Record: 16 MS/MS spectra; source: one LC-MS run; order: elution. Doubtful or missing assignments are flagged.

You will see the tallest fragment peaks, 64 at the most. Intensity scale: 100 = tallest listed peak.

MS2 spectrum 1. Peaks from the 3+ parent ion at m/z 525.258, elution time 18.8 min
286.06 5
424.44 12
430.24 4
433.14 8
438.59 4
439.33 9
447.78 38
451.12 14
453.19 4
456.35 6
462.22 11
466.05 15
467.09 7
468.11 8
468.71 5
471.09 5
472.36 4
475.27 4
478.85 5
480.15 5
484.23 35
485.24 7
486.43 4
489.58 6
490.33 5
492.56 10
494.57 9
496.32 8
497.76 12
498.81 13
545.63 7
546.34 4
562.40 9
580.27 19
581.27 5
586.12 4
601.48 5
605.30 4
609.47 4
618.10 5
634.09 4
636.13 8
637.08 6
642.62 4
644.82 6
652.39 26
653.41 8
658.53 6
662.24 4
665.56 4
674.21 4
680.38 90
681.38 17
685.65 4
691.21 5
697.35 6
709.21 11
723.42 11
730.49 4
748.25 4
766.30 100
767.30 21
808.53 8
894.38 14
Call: [Formyl]-TRPTPVKGEESC[Carbamidomethyl]GK
How sure: likely
Also possible: T[Formyl]RPTPVKGEESC[Carbamidomethyl]GK - long shot
Annotation (top candidate):
- b2+, 286.06
- b8-H2O++ or y12-H2O+++, 424.44
- y8++, 447.78
- y4+, 451.12
- b4+, 484.23
- b4+ isotope, 485.24
- b10++, 562.40
- y5+, 580.27
- y12++, 644.82
- a6+, 652.39
- b6+, 680.38
- b6+ isotope, 681.38
- y6+, 709.21
- y7+, 766.30
- y7+ isotope, 767.30
- b7+, 808.53
- y8+, 894.38

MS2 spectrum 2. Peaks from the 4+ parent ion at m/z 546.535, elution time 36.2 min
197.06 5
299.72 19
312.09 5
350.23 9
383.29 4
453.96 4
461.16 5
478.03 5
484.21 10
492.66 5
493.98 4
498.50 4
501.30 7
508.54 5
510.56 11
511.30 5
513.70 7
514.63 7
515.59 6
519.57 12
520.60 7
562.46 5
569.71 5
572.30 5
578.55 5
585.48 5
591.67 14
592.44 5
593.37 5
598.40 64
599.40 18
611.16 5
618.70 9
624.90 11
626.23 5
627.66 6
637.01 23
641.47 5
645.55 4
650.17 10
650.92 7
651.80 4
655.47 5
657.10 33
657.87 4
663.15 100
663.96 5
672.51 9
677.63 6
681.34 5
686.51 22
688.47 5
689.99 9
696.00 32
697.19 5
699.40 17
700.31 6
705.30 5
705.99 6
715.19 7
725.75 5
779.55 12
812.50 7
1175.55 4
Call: PVDVSKEEGSDEVLTPTKPR
How sure: near certain
Protein: NHS-like protein 1 (Nhsl1, Q8CAF4); Taxon: Mus musculus
Annotation:
- b2+, 197.06
- y5++, 299.72
- b3+, 312.09
- y6++, 350.23
- y4-NH3+, 484.21
- y4+, 501.30
- b11++, 572.30
- y10++, 578.55
- y16+++, 591.67
- y5+, 598.40
- y5+ isotope, 599.40
- y17+++, 624.90
- b6+, 626.23
- b12++, 637.01
- y12++, 650.17
- y18-H2O+++, 657.10
- y18+++, 663.15
- y6-H2O+, 681.34
- b13++, 686.51
- y19+++, 696.00
- y6+, 699.40
- y6+ isotope, 700.31
- y14++, 779.55
- y7+, 812.50

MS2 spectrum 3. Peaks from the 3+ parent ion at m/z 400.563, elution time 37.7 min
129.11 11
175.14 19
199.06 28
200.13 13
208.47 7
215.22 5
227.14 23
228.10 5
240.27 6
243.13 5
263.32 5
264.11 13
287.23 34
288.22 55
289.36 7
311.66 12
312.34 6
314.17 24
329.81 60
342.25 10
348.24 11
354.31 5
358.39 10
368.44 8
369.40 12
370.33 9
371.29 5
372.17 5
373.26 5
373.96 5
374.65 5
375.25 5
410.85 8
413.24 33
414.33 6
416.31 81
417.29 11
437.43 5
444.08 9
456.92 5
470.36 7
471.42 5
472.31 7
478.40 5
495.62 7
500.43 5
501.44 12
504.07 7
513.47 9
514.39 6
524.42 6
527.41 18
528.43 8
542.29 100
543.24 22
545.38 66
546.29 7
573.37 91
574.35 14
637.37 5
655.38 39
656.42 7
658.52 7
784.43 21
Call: [Formyl]-ERVELEKLR
How sure: likely
Annotation:
- y1+, 175.14
- y2+, 288.22
- b2+, 314.17
- y5++, 329.81
- y8+++, 348.24
- b3+, 413.24
- b3+ isotope, 414.33
- y3+, 416.31
- y3+ isotope, 417.29
- y7++, 444.08
- b7++, 456.92
- b8++, 513.47
- b4+, 542.29
- b4+ isotope, 543.24
- y4+, 545.38
- y4+ isotope, 546.29
- b5-H2O+, 637.37
- b5+, 655.38
- b5+ isotope, 656.42
- y5+, 658.52
- b6+, 784.43

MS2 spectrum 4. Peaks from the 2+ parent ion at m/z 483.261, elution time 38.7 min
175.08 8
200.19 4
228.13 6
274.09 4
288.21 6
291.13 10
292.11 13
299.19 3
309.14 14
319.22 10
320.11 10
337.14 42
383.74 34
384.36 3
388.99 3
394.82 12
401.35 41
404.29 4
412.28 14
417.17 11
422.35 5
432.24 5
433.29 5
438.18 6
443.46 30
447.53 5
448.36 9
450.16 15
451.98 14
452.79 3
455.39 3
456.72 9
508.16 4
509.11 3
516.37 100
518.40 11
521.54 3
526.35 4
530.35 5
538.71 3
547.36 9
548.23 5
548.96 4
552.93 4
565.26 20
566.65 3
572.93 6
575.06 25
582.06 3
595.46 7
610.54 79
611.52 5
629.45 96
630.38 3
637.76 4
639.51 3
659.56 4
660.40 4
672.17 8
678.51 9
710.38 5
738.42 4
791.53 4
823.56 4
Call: [Formyl]-NGHIDIIR
How sure: very likely
Annotation:
- y1+, 175.08
- b2+, 200.19
- y2+, 288.21
- a3+, 309.14
- b3-H2O+, 319.22
- b3+, 337.14
- y6++, 383.74
- y3+, 401.35
- y7++, 412.28
- b4-H2O+, 432.24
- b4+, 450.16
- y4+, 516.37
- b5-H2O+, 547.36
- b5+, 565.26
- y5+, 629.45
- y5+ isotope, 630.38
- b6-H2O+, 660.40
- b6+, 678.51
- b7+, 791.53
- y7+, 823.56

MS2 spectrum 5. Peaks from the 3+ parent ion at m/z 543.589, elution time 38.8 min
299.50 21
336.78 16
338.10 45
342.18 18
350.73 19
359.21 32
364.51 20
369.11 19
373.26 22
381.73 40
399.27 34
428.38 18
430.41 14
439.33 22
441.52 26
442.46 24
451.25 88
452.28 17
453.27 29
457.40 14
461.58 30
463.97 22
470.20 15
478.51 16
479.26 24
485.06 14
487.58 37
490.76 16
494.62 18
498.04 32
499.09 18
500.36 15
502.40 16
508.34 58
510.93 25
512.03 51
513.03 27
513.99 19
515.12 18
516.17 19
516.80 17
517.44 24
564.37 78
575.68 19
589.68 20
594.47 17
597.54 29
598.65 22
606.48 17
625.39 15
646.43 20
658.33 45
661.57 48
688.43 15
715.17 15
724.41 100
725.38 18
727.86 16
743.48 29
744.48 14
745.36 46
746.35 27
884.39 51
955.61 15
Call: HGK[Carbamidomethyl]YMAC[Carbamidomethyl]C[Carbamidomethyl]LLYR
How sure: toss-up
Also possible: H[Carbamidomethyl]GKYMAC[Carbamidomethyl]C[Carbamidomethyl]LLYR - long shot
Annotation (top candidate):
- y2+, 338.10
- b6++, 373.26
- y3+, 451.25
- y3+ isotope, 452.28
- b7++, 453.27
- y7++, 478.51
- y11+++, 498.04
- y4+, 564.37
- b9++, 589.68
- y9++, 625.39
- b10++, 646.43
- y5+, 724.41
- y5+ isotope, 725.38
- b11++, 727.86
- b6+, 745.36
- y6+, 884.39

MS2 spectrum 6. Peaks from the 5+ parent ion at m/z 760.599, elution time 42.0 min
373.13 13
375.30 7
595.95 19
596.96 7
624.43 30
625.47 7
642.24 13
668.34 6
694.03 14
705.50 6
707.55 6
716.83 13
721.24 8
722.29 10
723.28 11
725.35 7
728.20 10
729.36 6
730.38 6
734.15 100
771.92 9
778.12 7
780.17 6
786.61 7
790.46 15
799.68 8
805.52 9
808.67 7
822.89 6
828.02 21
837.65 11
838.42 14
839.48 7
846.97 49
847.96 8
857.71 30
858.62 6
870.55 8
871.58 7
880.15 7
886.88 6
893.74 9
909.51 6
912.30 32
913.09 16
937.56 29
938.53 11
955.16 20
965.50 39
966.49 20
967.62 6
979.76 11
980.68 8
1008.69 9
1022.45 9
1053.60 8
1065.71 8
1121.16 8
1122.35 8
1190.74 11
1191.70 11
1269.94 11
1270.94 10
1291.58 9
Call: RTDPATPVVKPVPEAPKGGE[Carbamidomethyl]AEEPVPKPYSQDLSR
How sure: long shot
Also possible: RTDPATPVVKPVPEAPK[Carbamidomethyl]GGEAEEPVPKPYSQDLSR - long shot; RTDPATPVVKPVPEAPKGGEAEE[Carbamidomethyl]PVPKPYSQDLSR - long shot; RTDPATPVVKPVPEAPKGGEAE[Carbamidomethyl]EPVPKPYSQDLSR - long shot
Annotation (top candidate):
- b3+, 373.13
- y3+, 375.30
- y10++, 595.95
- b6+, 642.24
- y12++, 694.03
- y6+, 705.50
- b7-NH3+, 722.29
- b15++, 780.17
- y14++, 822.89
- b24+++, 837.65
- b8+, 838.42
- b8+ isotope, 839.48
- y23+++, 846.97
- a9+, 909.51
- y25+++ or b18-H2O++, 912.30
- b9+, 937.56
- b9+ isotope, 938.53
- y26+++, 955.16
- y8+, 965.50
- y8+ isotope, 966.49
- y18++, 1008.69
- y29+++, 1053.60
- b10+, 1065.71
- y20++, 1121.16
- y10+, 1190.74
- y23++, 1269.94

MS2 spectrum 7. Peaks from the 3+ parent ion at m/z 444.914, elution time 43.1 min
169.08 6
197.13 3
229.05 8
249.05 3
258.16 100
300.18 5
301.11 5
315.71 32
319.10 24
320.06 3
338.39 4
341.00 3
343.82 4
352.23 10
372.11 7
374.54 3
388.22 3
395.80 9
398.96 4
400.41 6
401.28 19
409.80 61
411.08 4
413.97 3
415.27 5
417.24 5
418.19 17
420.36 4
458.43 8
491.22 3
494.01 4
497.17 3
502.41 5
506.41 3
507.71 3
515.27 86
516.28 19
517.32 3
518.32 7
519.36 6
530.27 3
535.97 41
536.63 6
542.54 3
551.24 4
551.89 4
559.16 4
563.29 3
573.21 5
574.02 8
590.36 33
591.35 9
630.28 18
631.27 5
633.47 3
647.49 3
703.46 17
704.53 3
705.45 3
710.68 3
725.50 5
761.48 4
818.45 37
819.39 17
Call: K[Carbamidomethyl]YGLALDPVSGR
How sure: toss-up
Also possible: [Carbamidomethyl]-KYGLALDPVSGR - toss-up
Protein: Protein bassoon (Bsn, O88737); Taxon: Mus musculus
Annotation (top candidate):
- y5++, 258.16
- y3-H2O+, 301.11
- y6++, 315.71
- y3+, 319.10
- b6++, 352.23
- b3-H2O+, 388.22
- b7++, 409.80
- y4+, 418.19
- b8++, 458.43
- y5+, 515.27
- y5+ isotope, 516.28
- b5+, 590.36
- b5+ isotope, 591.35
- y6+, 630.28
- y6+ isotope, 631.27
- b6+, 703.46
- b6+ isotope, 704.53
- b7+, 818.45
- b7+ isotope, 819.39

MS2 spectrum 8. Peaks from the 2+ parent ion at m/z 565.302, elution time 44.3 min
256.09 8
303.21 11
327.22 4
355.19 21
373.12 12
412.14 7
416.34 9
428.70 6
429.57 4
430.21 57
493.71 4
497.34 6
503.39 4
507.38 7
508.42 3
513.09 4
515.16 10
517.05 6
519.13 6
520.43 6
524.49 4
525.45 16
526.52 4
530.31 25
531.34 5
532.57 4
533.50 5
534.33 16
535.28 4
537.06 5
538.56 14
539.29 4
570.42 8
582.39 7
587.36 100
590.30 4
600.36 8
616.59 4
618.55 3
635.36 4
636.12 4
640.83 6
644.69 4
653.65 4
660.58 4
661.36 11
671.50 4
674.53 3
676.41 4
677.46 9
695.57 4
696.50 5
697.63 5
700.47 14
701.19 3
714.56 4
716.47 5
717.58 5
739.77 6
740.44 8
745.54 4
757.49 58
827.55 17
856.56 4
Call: [Formyl]-TGSVGIGNLQR
How sure: very likely
Annotation:
- b3-H2O+, 256.09
- y2+, 303.21
- b4-H2O+, 355.19
- b4+, 373.12
- b5-H2O+, 412.14
- y3+, 416.34
- b5+, 430.21
- y4+, 530.31
- y4+ isotope, 531.34
- b7-H2O+, 582.39
- y5+, 587.36
- b7+, 600.36
- y6+, 700.47
- y7-NH3+, 740.44
- y7+, 757.49
- b9+, 827.55
- y8+, 856.56

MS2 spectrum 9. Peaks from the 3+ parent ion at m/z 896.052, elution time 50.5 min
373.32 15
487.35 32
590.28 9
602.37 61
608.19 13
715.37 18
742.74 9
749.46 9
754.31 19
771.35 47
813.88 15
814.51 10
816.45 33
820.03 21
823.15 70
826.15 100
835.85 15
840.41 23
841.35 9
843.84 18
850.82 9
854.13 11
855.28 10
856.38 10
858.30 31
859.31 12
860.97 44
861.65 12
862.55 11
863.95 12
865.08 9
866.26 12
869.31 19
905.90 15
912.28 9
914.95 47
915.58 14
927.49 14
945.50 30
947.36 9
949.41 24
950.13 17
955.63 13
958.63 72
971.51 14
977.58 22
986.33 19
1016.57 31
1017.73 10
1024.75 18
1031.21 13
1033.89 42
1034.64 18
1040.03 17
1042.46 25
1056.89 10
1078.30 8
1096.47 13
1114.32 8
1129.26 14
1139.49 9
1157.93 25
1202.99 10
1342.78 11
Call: [Carbamidomethyl]-SSC[Carbamidomethyl]SEYSPSPSLDSEAETLDGGPTR
How sure: toss-up
Also possible: SSC[Carbamidomethyl]SE[Carbamidomethyl]YSPSPSLDSEAETLDGGPTR - long shot
Annotation (top candidate):
- y3+, 373.32
- y5+, 487.35
- b5-H2O+, 590.28
- y6+, 602.37
- b5+, 608.19
- y7+, 715.37
- b6+ or b14++, 771.35
- y8+, 816.45
- y16++, 823.15
- b15++, 835.85
- b7-H2O+, 840.41
- b7-H2O+ isotope, 841.35
- b7+, 858.30
- b7+ isotope, 859.31
- y18++, 914.95
- y9+, 945.50
- y19++, 958.63
- b18-H2O++, 977.58
- y10+, 1016.57
- y10+ isotope, 1017.73
- y20-H2O++, 1031.21
- b19-H2O++, 1033.89
- y20++, 1040.03
- b9+, 1042.46
- b21++, 1129.26
- b10+, 1139.49

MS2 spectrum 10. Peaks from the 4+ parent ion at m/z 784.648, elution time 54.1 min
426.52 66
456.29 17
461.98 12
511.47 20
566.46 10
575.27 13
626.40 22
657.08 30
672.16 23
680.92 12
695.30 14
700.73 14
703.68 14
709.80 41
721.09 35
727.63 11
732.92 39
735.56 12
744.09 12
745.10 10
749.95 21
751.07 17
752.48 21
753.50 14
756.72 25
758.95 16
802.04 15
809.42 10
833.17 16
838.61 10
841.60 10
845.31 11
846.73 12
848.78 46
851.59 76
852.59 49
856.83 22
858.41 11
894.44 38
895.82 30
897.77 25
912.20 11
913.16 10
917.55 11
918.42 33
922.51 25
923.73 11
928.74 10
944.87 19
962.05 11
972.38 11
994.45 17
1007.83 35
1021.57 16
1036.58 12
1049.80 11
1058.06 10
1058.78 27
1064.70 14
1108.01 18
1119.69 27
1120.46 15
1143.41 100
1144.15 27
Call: none found

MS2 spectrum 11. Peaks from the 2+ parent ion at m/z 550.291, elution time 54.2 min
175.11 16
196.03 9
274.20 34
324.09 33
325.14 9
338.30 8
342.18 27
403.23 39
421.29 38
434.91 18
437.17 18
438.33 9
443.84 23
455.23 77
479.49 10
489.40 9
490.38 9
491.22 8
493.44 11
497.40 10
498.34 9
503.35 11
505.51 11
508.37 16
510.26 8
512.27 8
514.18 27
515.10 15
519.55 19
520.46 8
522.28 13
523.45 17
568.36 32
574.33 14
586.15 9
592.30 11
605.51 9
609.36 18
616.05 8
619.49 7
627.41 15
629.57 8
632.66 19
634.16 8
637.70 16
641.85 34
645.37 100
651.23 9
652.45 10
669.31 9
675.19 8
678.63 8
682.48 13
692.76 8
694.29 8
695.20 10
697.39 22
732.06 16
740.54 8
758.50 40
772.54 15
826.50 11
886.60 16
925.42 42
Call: [Formyl]-NAQLLEEVR
How sure: very likely
Annotation:
- y1+, 175.11
- b2-H2O+, 196.03
- y2+, 274.20
- b3-H2O+, 324.09
- b3+, 342.18
- y3+, 403.23
- b4-H2O+, 437.17
- y7++, 443.84
- b4+, 455.23
- y8++, 479.49
- b5+, 568.36
- y5+, 645.37
- b6+, 697.39
- y6-H2O+, 740.54
- y6+, 758.50
- b7+, 826.50
- y7+, 886.60
- b8+, 925.42

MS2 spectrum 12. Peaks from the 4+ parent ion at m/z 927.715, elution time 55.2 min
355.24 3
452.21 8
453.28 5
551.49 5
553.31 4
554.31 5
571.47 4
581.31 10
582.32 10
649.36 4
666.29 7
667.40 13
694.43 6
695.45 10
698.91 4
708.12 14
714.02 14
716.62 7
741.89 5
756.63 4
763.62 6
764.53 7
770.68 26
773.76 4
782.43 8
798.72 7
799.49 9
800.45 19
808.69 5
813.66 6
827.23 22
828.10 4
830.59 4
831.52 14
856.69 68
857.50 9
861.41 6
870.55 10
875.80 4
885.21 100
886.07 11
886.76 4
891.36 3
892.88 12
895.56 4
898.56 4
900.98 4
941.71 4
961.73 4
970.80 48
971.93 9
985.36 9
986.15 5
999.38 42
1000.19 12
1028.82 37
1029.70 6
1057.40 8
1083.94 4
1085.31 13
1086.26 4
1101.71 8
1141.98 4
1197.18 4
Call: RLPH[Carbamidomethyl]NATTGYEELLSEAGPAEPTDSSGALQGGLRR
How sure: long shot
Also possible: RLPHNATTGYE[Carbamidomethyl]ELLSEAGPAEPTDSSGALQGGLRR - long shot; [Carbamidomethyl]-RLPHNATTGYEELLSEAGPAEPTDSSGALQGGLRR - long shot
Annotation (top candidate):
- b11++, 649.36
- y14++, 708.12
- b12++, 714.02
- b13++, 770.68
- y7-NH3+, 782.43
- y7+, 799.49
- b14++, 827.23
- b23+++, 831.52
- y17++, 856.69
- y8+, 870.55
- y18++, 885.21
- b17++ or b28+++, 970.80
- y20++, 985.36
- b18++, 999.38
- y21++, 1028.82
- y22++, 1085.31
- y11+, 1101.71

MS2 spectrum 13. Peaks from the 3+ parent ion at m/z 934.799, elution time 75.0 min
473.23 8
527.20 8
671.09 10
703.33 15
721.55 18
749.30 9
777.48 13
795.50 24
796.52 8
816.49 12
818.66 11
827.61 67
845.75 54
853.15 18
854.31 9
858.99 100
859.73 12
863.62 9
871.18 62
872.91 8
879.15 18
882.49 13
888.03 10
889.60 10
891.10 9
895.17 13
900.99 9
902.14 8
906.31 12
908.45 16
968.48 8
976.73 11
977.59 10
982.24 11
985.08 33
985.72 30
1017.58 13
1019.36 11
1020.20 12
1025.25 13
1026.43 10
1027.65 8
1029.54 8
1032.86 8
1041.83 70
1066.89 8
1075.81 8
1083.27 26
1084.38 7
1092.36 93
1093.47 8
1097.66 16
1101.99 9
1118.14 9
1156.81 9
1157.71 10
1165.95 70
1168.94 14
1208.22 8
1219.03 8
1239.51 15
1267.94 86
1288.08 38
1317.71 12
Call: [Formyl]-LSPFFTLDLSPTDDKSSKPSSFTEK
How sure: long shot
Annotation:
- b4+, 473.23
- y12++, 671.09
- b6+, 721.55
- y7-H2O+ or y21+++, 777.48
- y7+, 795.50
- y7+ isotope, 796.52
- b7-H2O+, 816.49
- y15++, 827.61
- y23+++, 858.99
- y16++, 871.18
- y24+++ or b16-H2O++, 888.03
- y18++, 985.08
- y19++, 1041.83
- y20++, 1092.36
- y10+, 1097.66
- y21++, 1165.95
- y22++, 1239.51
- y23++, 1288.08

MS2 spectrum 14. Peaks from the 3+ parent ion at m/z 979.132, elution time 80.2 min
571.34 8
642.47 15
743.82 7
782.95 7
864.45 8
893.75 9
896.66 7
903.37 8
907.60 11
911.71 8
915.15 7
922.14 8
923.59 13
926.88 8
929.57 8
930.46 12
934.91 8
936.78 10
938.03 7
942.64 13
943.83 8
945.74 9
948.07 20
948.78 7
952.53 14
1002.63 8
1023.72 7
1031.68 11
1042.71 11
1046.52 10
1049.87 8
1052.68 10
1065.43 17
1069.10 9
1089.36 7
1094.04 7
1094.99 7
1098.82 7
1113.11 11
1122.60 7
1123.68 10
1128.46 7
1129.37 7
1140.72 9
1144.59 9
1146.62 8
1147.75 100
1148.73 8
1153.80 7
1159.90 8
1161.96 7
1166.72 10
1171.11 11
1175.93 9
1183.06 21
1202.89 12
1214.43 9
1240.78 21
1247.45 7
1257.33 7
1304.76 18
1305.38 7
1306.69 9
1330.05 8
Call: [Formyl]-SLVQDAPLSDC[Carbamidomethyl]TETIEGLAEQTFSPAK
How sure: long shot
Annotation:
- b5+, 571.34
- b6+, 642.47
- y8+, 907.60
- y19++, 1042.71
- y21++, 1147.75
- y22++, 1183.06
- b11+, 1214.43
- y23++, 1240.78
- y24++, 1304.76

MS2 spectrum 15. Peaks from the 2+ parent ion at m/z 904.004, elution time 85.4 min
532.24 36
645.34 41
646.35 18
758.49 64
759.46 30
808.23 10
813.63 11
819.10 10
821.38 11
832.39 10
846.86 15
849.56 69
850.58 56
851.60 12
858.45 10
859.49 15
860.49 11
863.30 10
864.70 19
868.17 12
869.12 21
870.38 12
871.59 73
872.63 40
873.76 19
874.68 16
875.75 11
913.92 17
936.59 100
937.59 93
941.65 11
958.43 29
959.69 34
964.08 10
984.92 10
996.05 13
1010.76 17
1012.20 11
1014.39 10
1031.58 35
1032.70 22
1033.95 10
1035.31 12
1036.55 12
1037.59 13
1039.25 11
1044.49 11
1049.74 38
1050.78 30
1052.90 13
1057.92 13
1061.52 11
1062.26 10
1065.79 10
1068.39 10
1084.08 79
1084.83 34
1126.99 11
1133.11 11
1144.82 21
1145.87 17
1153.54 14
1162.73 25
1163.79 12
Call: [Formyl]-FGLEGLLLSPTYLSLR
How sure: toss-up
Annotation:
- b5+, 532.24
- b6+, 645.34
- b6+ isotope, 646.35
- b7+, 758.49
- b7+ isotope, 759.46
- y7+, 849.56
- b8+, 871.59
- b8+ isotope, 872.63
- y8+, 936.59
- b10-H2O+, 1037.59
- y9+, 1049.74
- y9+ isotope, 1050.78
- y10+, 1162.73
- y10+ isotope, 1163.79

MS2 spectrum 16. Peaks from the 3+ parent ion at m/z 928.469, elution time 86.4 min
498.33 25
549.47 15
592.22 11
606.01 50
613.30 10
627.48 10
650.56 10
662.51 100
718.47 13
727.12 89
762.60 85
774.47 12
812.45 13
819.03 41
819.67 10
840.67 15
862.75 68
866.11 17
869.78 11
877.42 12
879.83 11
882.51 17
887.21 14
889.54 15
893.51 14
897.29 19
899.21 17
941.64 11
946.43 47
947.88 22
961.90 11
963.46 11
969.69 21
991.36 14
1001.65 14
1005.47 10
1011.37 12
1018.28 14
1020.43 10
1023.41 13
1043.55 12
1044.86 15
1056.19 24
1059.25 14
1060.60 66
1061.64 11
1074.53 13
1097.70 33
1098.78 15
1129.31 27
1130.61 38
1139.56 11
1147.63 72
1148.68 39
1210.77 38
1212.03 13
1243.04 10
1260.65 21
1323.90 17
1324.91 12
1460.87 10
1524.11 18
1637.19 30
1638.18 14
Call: [Formyl]-QEIIKVTEQLIEAISNGDFESYTK
How sure: toss-up
Also possible: QEIIKVT[Formyl]EQLIEAISNGDFESYTK - long shot
Annotation (top candidate):
- y4+, 498.33
- b9++, 549.47
- b10++, 606.01
- y5+, 627.48
- b11++, 662.51
- b12++, 727.12
- b13++, 762.60
- y6+, 774.47
- b14++, 819.03
- b7+, 840.67
- b15++, 862.75
- y7+, 889.54
- y16-H2O++, 899.21
- a8+, 941.64
- y8+, 946.43
- b8+, 969.69
- y18++, 1023.41
- y9-NH3+, 1043.55
- y9+, 1060.60
- y9+ isotope, 1061.64
- b9+, 1097.70
- b9+ isotope, 1098.78
- y10-NH3+, 1130.61
- y10+, 1147.63
- y10+ isotope, 1148.68
- b10+, 1210.77
- y11+, 1260.65
- b11+, 1323.90
- b11+ isotope, 1324.91
- y13+, 1460.87
- b14+, 1637.19
- b14+ isotope, 1638.18

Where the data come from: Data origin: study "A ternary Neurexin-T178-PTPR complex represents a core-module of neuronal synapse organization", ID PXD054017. The study covers Mus musculus and Rattus norvegicus. Experimental condition: material: brain membrane fraction; treatment: affinity purification with anti-RTN4R; method: Orbitrap Elite, CID top10. The proteins had been digested by trypsin. Fragment tolerance: 0.5 m/z.